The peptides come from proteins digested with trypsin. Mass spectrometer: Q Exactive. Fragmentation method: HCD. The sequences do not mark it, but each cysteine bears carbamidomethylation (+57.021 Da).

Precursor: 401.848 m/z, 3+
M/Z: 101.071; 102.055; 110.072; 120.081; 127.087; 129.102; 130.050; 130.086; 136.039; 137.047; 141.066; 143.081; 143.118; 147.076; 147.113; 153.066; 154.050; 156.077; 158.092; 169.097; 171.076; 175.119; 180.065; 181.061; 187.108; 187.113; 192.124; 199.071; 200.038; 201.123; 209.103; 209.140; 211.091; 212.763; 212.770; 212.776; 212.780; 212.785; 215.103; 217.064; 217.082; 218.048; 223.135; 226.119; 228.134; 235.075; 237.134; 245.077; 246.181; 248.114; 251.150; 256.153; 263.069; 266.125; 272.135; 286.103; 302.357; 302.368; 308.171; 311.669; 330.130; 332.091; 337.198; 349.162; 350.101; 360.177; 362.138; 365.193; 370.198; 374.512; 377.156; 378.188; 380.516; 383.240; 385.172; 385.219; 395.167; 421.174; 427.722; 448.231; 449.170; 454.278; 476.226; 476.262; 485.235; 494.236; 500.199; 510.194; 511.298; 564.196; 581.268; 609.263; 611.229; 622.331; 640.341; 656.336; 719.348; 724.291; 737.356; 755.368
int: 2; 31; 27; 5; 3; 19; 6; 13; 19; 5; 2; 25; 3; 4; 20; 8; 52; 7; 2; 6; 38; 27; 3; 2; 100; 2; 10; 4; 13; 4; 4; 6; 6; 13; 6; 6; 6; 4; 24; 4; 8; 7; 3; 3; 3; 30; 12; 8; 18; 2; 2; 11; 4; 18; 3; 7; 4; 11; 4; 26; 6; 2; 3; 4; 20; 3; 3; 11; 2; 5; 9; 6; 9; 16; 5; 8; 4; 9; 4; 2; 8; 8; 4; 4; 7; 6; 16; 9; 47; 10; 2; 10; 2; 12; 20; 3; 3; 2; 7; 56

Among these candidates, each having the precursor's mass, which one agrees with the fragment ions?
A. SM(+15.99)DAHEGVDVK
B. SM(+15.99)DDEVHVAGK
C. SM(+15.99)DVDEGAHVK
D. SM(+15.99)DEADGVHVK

Candidate C.

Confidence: 0.99
Annotated peaks:
mz,ion
755.368,y7
511.298,y5
171.076,b2-CH4SO
102.055,imm E
235.075,b2
110.072,imm H
311.669,y6-H2O(2+)
640.341,y6
350.101,b3
147.113,y1
129.102,y1-H2O
246.181,y2
266.125,internal GAH
383.240,y3
500.199,b5-CH4SO
130.086,y1-NH3
622.331,y6-H2O
365.193,internal GAHV
256.153,y5(2+)
564.196,b5
192.124,y3(2+)
380.516,p-CH4SO(3+)
421.174,a4
454.278,y4
449.170,b4
737.356,y7-H2O
485.235,y9(2+)
286.103,b3-CH4SO
378.188,y7(2+)
330.130,internal DVD
385.172,b4-CH4SO
476.226,y9-H2O(2+)
395.167,internal EGAH
427.722,y8(2+)
217.064,b2-H2O
308.171,internal AHV
362.138,internal M(+15.99)DV
332.091,b3-H2O